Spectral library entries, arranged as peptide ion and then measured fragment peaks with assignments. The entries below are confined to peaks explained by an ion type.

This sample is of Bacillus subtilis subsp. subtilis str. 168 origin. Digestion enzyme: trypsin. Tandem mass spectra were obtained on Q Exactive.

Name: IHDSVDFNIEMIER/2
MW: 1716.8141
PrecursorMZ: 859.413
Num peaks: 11
110.072 45 imm. H
175.119 18 y1
223.156 24 a2
251.151 100 b2
253.094 34 internal HD
366.175 21 b3
904.456 9 y7
1051.526 22 y8
1352.645 31 y11
1467.682 61 y12
1604.741 39 y13
Est. probability: 0.99